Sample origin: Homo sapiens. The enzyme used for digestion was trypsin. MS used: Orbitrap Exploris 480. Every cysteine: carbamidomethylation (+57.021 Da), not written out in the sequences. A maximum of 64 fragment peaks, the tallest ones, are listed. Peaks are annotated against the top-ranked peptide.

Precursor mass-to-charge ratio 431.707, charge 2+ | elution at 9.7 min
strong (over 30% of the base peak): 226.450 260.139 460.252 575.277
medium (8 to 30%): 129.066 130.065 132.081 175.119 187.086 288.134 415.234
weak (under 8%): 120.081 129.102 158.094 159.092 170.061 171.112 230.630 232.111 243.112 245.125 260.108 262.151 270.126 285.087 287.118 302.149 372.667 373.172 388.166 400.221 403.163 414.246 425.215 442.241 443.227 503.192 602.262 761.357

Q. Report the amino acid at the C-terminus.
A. Arginine, written R.

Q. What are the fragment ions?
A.
158.094,y1-NH3
159.092,Imm-W
175.119,y1
230.630,y4 2+
245.125,y2-NH3
260.139,a2
262.151,y2
270.126,b2-H2O
288.134,b2
372.667,y6-NH3 2+
403.163,b3
442.241,y4-H2O
443.227,y4-NH3
460.252,y4
575.277,y5
761.357,y6

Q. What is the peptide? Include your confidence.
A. {"TWDPTSR": "almost certain"}

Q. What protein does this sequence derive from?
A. Collagen alpha-1(XIV) chain (COL14A1, Q05707), residues 554 to 560; the same sequence is also encoded elsewhere (other genes: 1).

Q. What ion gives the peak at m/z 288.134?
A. The ion observed at m/z 288.134 is b2. It represents the first 2 residues (TW), charge 1+.

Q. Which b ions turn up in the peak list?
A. b2 and b3.